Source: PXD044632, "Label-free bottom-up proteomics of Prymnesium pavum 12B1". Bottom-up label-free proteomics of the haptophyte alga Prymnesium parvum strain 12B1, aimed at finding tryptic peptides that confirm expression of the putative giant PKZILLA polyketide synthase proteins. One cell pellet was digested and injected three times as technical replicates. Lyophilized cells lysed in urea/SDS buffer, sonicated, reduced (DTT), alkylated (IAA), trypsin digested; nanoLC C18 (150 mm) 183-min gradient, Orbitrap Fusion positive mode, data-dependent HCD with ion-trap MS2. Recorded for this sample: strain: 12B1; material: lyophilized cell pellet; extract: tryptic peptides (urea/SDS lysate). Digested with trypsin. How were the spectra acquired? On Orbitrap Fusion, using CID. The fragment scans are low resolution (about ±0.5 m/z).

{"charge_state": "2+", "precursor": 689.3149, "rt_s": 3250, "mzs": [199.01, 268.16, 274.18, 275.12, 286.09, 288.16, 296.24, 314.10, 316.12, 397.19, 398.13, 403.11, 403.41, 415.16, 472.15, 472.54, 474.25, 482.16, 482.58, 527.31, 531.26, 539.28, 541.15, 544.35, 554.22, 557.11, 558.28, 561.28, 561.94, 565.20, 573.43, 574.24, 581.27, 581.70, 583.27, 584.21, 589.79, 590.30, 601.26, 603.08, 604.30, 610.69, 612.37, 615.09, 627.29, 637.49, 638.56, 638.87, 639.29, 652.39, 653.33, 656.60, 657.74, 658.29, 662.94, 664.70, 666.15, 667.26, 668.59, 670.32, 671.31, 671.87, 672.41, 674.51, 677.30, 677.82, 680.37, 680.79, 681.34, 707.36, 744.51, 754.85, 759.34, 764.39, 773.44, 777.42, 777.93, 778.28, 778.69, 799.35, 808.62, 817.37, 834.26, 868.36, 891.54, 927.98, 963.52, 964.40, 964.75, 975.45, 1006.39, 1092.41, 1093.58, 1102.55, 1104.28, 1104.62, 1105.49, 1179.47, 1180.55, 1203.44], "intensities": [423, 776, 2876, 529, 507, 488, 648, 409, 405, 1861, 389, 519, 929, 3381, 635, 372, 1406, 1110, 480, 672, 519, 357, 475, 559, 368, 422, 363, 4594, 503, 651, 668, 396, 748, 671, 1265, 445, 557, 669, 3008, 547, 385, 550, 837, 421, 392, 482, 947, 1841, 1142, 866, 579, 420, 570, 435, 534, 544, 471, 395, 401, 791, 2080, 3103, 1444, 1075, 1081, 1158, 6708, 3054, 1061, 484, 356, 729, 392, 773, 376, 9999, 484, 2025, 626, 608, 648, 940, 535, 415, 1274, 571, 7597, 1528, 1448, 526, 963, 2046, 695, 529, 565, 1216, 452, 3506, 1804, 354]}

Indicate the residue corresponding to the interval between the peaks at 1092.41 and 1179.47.
The residue matching the gap of 87.06 is serine (S), residue mass 87.03.

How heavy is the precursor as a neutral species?
Neutral mass: 1376.615 Da; formula: (m/z − 1.00728) × 2.

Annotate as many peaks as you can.
y7 (777.42), y8 (963.52), precursor-H2O^2 (680.37), y5 (561.28), y10 (1179.47), b4 (415.16), b5 (601.26), y2 (274.18), y9 (1092.41), b4-H2O (397.19), y11^2 (638.87), y10 iso1 (1180.55), y8 iso1 (964.40), y4 (474.25), b5-H2O (583.27), y8^2 (482.16), b7 (817.37), y3 (403.41), b6-H2O (670.32), b3-H2O (268.16), y9 iso1 (1093.58), y10^2 (590.30), b7-H2O (799.35), y5-NH3 (544.35), b9 (975.45), b3 (286.09), b5-H2O iso1 (584.21), b2 (199.01), y7-H2O (759.34), b4-H2O iso1 (398.13), b11 (1203.44)

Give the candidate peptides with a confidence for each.
TPSEWSESAEVR - 99%

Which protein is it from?
BolA-like protein (AB1Y20_020878, A0AB34JY67), residues 107 to 118.

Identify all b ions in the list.
b2, b3, b4, b5, b7, b9 and b11.

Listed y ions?
y2, y3, y4, y5, y7, y8, y9, y10 and y11.